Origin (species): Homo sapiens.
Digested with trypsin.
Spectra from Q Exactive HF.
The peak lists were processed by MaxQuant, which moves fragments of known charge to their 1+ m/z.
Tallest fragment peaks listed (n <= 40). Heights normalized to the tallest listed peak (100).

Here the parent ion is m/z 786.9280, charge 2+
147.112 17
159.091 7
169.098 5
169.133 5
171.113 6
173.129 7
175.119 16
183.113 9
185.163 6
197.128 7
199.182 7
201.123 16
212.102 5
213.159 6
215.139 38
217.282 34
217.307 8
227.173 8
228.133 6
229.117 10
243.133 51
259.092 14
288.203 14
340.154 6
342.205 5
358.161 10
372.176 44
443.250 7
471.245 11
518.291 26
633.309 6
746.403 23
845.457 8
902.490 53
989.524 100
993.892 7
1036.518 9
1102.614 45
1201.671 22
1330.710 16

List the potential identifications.
IEEVLSGVLDTELR
ID confidence: high
Next best: -

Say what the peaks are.
ion	m/z
int LS-CO	173.13
y1	175.12
int LS-H2O	183.11
int VL-CO	185.16
int LS	201.12
int VL	213.16
a2	215.14
int EV	229.12
b2	243.13
int EE	259.09
y2	288.20
int EEV	358.16
b3	372.18
a4	443.25
b4	471.25
y4	518.29
y6	746.40
y8	902.49
y9	989.52
y10	1102.61
y11	1201.67
y12	1330.71

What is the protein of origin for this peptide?
Protein SON (SON, P18583), residues 65 to 78.

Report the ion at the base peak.
You are looking at y9 at m/z 989.524, which corresponds to the last 9 residues (SGVLDTELR), charge 1+.

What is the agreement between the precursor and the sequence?
Computed m/z 786.9276, giving +0.5 ppm error.

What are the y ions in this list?
y1, y2, y4, y6, y8, y9, y10, y11 and y12.